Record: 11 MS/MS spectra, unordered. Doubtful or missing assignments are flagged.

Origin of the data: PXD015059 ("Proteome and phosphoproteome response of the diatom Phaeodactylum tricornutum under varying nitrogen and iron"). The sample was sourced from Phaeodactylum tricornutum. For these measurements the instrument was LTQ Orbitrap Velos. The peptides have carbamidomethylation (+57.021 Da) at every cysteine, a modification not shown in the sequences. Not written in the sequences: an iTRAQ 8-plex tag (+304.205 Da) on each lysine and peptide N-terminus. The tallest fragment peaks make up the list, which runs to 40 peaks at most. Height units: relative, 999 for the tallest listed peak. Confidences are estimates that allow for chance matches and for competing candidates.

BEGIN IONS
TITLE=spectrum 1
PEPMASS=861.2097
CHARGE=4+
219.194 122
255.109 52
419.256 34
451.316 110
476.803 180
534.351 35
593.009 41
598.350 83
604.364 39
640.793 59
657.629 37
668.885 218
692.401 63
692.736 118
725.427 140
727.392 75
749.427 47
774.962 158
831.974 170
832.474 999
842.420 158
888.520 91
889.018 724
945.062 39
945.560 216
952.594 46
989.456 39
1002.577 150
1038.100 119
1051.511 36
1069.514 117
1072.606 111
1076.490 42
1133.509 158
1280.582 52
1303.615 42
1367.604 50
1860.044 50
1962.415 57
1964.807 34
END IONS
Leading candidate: NTKPSAQ[+0.9840]LVDLINASFGSM[+15.9949]DEM[+15.9949]K - fairly high, 90%
Monoisotopic mass: 3440.7935 Da
Bonds covered: 19 of 22
Observed mass: 3440.810 Da
Annotation: y1 (451.316); y2 (598.350); y3 (727.392); y4 (842.420); y5 (989.456); y6 (1076.490); y7 (1133.509); y8 (1280.582); y8(2+) (640.793); y9 (1367.604); b1 (419.256); b3 (952.594); b3(2+) (476.803); b6(2+) (604.364); b7(2+) (668.885); b8(2+) (725.427); b9(2+) (774.962); b10(2+) (832.474); b11(2+) (889.018); b12(2+) (945.560); b13(2+) (1002.577); b14(2+) (1038.100); y2-CH4SO (534.351); y7-CH4SO (1069.514); y9-CH4SO (1303.615); b15-H2O(2+) (1072.606)

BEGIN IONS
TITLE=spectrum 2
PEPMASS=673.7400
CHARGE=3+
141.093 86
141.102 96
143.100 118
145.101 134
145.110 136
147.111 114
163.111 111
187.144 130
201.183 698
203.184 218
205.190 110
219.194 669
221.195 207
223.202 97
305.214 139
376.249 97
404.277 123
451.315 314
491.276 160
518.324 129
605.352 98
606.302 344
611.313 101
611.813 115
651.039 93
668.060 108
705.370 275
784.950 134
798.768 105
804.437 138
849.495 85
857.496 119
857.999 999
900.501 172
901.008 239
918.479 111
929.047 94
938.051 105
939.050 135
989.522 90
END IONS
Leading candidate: ADDVVNAFKK - high, 99%
Monoisotopic mass: 2018.1929 Da
Bonds covered: 8 of 9
Observed mass: 2018.198 Da
Annotation: y1 (451.315); b1 (376.249); b2 (491.276); b3 (606.302); b4 (705.370); b5 (804.437); b6 (918.479); b7 (989.522); b9(2+) (784.950); parent-NH3(3+) (668.060); whole tag (305.214)

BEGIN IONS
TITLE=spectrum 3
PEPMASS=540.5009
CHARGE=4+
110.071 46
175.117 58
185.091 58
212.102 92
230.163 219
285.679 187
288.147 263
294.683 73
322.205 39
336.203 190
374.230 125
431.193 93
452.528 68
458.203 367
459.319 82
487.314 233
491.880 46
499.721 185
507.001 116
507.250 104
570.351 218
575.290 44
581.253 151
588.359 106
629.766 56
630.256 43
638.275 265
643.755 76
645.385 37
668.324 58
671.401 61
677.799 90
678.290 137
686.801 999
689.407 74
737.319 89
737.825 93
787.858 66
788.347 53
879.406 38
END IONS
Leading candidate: S[+79.9663]ITTPNYHGNDDRER - high, 98%
Monoisotopic mass: 2157.9747 Da
Bonds covered: 8 of 14
Observed mass: 2157.974 Da
Annotation: y1 (175.117); y4 (575.290); y4(2+) (288.147); y7(2+) (431.193); y8(2+) (499.721); y9(2+) (581.253); y10(2+) (638.275); y11(2+) (686.801); y11(3+) (458.203); y12(2+) (737.319); y12(3+) (491.880); y10-NH3(2+) (629.766); y11-H2O(2+) (677.799); y11-NH3(2+) (678.290); b2-H3PO4 (487.314); b3-H3PO4 (588.359); b3-H2O (668.324); b4-H3PO4 (689.407); internal PN (212.102); H immonium (110.071); y10-NH3(2+)+i (630.256); y12(2+)+i (737.825)

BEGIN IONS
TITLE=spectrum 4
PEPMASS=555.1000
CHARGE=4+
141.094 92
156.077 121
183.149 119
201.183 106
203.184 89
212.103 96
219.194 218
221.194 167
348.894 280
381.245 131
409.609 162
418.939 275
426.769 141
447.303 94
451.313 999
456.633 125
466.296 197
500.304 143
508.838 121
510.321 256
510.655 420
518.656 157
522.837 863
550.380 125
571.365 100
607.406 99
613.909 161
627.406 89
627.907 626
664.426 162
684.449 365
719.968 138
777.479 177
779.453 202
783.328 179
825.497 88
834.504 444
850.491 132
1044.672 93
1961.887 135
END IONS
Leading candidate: KHGIPIIADGGVK - high, 99%
Monoisotopic mass: 2216.3773 Da
Bonds covered: 10 of 12
Observed mass: 2216.371 Da
Annotation: y1 (451.313); y2 (550.380); y3 (607.406); y4 (664.426); y5 (779.453); y6 (850.491); b3(2+) (466.296); b4 (1044.672); b4(2+) (522.837); b4(3+) (348.894); b5(2+) (571.365); b5(3+) (381.245); b6(2+) (627.907); b6(3+) (418.939); b7(2+) (684.449); b7(3+) (456.633); b8(2+) (719.968); b9(2+) (777.479); b9(3+) (518.656); b11(2+) (834.504); b11-H2O(2+) (825.497)

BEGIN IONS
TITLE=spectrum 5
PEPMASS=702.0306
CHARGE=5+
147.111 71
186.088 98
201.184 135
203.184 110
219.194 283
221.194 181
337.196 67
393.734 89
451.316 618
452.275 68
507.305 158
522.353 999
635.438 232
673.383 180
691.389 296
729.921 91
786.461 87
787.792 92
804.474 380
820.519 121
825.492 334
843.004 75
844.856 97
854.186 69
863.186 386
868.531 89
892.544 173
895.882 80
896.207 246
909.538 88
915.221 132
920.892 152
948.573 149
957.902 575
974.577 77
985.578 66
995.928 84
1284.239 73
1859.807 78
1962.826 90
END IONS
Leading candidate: TTPSIVAYTKKEELLVGQIAK - high, 99%
Monoisotopic mass: 3505.1206 Da
Bonds covered: 13 of 20
Observed mass: 3505.117 Da
Annotation: y1 (451.316); y2 (522.353); y3 (635.438); y5 (820.519); y14(3+) (844.856); y15(3+) (868.531); b2 (507.305); b4 (691.389); b5 (804.474); b7 (974.577); b13(3+) (787.792); b14(3+) (825.492); b15(3+) (863.186); b16(3+) (896.207); b17(3+) (915.221); b18(3+) (957.902); b4-H2O (673.383); b5-H2O (786.461); internal GQ (186.088)

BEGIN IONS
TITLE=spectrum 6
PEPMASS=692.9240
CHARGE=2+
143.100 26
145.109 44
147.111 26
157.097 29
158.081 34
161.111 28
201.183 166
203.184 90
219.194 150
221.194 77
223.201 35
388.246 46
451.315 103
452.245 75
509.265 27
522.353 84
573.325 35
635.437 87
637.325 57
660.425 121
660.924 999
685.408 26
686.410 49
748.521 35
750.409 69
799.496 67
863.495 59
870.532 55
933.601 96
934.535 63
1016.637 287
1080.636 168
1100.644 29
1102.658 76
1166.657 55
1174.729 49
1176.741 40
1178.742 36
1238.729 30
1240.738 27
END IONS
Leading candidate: M[+15.9949]GQILAK - high, 99%
Monoisotopic mass: 1383.8369 Da
Bonds covered: 6 of 6
Observed mass: 1383.833 Da
Annotation: y1 (451.315); y2 (522.353); y3 (635.437); y4 (748.521); y6 (933.601); b1 (452.245); b2 (509.265); b3 (637.325); b4 (750.409); b5 (863.495); b6 (934.535); b3-CH4SO (573.325); b4-CH4SO (686.410); b5-CH4SO (799.496); b6-CH4SO (870.532); parent-CH4SO(2+) (660.924)

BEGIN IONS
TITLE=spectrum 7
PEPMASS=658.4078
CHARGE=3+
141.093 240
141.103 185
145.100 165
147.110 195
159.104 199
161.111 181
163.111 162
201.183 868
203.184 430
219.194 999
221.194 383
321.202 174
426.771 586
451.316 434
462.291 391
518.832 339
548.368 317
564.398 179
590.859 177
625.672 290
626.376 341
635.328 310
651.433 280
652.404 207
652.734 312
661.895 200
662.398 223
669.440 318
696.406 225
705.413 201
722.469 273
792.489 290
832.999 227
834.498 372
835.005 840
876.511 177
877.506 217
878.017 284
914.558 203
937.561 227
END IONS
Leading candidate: KDALSQASLK - high, 99%
Monoisotopic mass: 1972.2085 Da
Bonds covered: 7 of 9
Observed mass: 1972.202 Da
Annotation: y1 (451.316); y2 (564.398); y3 (651.433); y4 (722.469); y6 (937.561); b2(2+) (426.771); b3(2+) (462.291); b4(2+) (518.832); b6(2+) (626.376); b7(2+) (661.895); b8(2+) (705.413); b8-H2O(2+) (696.406); parent-H2O(3+) (652.404); parent-NH3(3+) (652.734); b7(2+)+i (662.398)

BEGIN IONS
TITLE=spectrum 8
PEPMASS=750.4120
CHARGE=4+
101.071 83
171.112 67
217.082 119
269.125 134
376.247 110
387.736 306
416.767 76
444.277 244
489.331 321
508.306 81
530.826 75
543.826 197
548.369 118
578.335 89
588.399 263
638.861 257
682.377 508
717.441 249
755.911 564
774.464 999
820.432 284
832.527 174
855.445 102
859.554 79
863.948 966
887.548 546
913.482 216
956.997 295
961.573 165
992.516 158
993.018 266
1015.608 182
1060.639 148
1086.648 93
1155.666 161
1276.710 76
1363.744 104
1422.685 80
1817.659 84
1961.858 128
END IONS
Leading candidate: AIVEGLQASVSEFSSEVEGARPK - high, 99%
Monoisotopic mass: 2997.6232 Da
Bonds covered: 18 of 22
Observed mass: 2997.619 Da
Annotation: y2 (548.369); y5 (832.527); y5(2+) (416.767); y6 (961.573); y7 (1060.639); y7(2+) (530.826); y9 (1276.710); y9(2+) (638.861); y10 (1363.744); y10(2+) (682.377); y11(2+) (755.911); y12(2+) (820.432); y13(2+) (863.948); y14(2+) (913.482); y15(2+) (956.997); y16(2+) (992.516); b1 (376.247); b2 (489.331); b3 (588.399); b4 (717.441); b5 (774.464); b6 (887.548); b7 (1015.608); b8 (1086.648); b9-H2O (1155.666); a6 (859.554); internal GL (171.112); internal SE (217.082); Q immonium (101.071); y16(2+)+i (993.018)

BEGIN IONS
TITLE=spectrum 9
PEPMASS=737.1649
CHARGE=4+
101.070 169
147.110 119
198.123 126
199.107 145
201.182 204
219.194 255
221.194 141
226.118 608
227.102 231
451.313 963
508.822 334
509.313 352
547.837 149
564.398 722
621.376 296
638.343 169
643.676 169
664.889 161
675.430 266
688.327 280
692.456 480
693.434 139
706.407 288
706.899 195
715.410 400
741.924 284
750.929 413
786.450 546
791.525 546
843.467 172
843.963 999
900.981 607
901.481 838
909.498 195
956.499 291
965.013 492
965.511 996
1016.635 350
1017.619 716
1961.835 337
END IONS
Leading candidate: KQQTFSTAADNQPQVQIK picked at isotope +1 - low, 50% or KQQTFSTAADN[+0.9840]QPQVQIK - very low, 20% or KQQTFSTAADNQPQ[+0.9840]VQIK - very low, 15% or KQQTFSTAADNQ[+0.9840]PQVQIK - very low, 10%
Deamidation and a 13C precursor both add about 1 Da.
Observed mass: 2944.630 Da (M+1 peak)
Annotation under the best match: y1 (451.313); y2 (564.398); y3 (692.456); y4 (791.525); y6 (1016.635); y6(2+) (508.822); b4(2+) (547.837); b5(2+) (621.376); b6(2+) (664.889); b7(2+) (715.410); b8(2+) (750.929); b9(2+) (786.450); b10(2+) (843.963); b11(2+) (900.981); b12(2+) (965.013); y3-NH3 (675.430); b7-H2O(2+) (706.407); b7-NH3(2+) (706.899); b8-H2O(2+) (741.924); b12-NH3(2+) (956.499); internal QP-CO (198.123); internal QP (226.118); Q immonium (101.070); b11(2+)+i (901.481); b12(2+)+i (965.511)

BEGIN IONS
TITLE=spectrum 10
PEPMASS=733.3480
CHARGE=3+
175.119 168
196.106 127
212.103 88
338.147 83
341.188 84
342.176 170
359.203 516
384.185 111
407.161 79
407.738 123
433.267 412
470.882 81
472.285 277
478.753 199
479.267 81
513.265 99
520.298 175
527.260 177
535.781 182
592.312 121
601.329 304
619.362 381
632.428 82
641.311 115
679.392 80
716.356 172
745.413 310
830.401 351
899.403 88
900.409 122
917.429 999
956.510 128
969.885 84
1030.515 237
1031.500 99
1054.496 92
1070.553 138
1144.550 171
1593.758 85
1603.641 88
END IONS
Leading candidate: QSVGS[+79.9663]PNNLSNDELPSR - high, 99%
Monoisotopic mass: 2197.0319 Da
Bonds covered: 12 of 16
Observed mass: 2197.022 Da
Annotation: y1 (175.119); y3 (359.203); y4 (472.285); y5 (601.329); y6 (716.356); y7 (830.401); y8 (917.429); y9 (1030.515); y10 (1144.550); b1 (433.267); b2 (520.298); b3 (619.362); b7 (1054.496); y3-H2O (341.188); y3-NH3 (342.176); y8-NH3 (900.409); b5-H3PO4 (745.413); b7-H3PO4 (956.510); b8-H3PO4 (1070.553); internal PN (212.103)

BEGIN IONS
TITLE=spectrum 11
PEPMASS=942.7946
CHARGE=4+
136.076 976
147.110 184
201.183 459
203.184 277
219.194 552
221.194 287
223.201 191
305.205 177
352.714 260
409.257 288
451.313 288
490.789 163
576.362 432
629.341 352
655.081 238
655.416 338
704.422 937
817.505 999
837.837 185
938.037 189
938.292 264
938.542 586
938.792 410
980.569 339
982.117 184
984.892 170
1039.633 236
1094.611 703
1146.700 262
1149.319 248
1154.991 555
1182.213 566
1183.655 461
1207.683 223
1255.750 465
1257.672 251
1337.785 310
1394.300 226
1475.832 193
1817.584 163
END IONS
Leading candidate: TGIQIYNYFATLDEKYEILKK picked at isotope +1 - high, 99%
Monoisotopic mass: 3766.1632 Da
Bonds covered: 11 of 20
Observed mass: 3767.149 Da (M+1 peak)
Annotation: y1 (451.313); y8(2+) (982.117); y8(3+) (655.081); y9(2+) (1039.633); y11(2+) (1146.700); y12(2+) (1182.213); y13(2+) (1255.750); y15(2+) (1394.300); b3 (576.362); b4 (704.422); b5 (817.505); b6 (980.569); b7 (1094.611); b8 (1257.672); parent-H2O(4+) (938.037); parent-NH3(4+) (938.292); Y immonium (136.076); y8(3+)+i (655.416); parent-NH3(4+)+i (938.542); parent-NH3(4+)+2i (938.792)